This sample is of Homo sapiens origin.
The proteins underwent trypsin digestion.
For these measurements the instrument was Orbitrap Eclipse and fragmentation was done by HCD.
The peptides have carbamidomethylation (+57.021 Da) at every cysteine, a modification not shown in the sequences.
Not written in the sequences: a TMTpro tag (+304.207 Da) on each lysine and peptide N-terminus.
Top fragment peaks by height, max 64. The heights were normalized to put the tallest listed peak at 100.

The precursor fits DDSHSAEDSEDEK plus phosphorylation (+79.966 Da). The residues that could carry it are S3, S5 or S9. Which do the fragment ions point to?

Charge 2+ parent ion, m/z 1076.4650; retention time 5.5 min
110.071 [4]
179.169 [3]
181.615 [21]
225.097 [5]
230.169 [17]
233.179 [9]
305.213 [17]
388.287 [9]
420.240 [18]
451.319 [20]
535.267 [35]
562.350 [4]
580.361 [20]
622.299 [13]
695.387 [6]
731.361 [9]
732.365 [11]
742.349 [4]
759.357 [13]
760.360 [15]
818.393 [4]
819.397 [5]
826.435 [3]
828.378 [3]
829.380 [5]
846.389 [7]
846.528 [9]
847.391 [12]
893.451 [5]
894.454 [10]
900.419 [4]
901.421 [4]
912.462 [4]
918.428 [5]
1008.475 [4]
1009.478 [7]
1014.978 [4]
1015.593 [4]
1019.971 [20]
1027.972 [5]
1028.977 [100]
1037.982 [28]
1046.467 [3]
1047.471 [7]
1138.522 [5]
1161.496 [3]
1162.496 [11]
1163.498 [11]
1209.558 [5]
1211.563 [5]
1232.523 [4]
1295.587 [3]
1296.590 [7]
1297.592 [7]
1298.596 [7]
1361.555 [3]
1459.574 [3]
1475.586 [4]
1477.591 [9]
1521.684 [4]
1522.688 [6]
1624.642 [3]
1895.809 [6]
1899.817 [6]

Ion(s) b5 at 846.389, b7 at 1046.467 and b8 at 1161.496: match for S9, no match for S5. Supporting ion data: b3 at 622.299, b4 at 759.357 and b5 at 846.389. Fit: S9, not S3. Answer: S9 (DDSHSAEDS[Phospho]EDEK).

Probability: 99%
Assigned peaks: 110.07 [immonium H], 305.21 [intact tag], 420.24 [b1], 451.32 [y1], 535.27 [b2], 562.35 [y2-H2O], 580.36 [y2], 622.30 [b3], 695.39 [y3], 731.36 [a4], 759.36 [b4], 818.39 [a5], 828.38 [b5-H2O], 846.39 [b5], 893.45 [y5-H3PO4], 1008.48 [y6-H3PO4], 1046.47 [b7], 1161.50 [b8], 1295.59 [y9-H3PO4]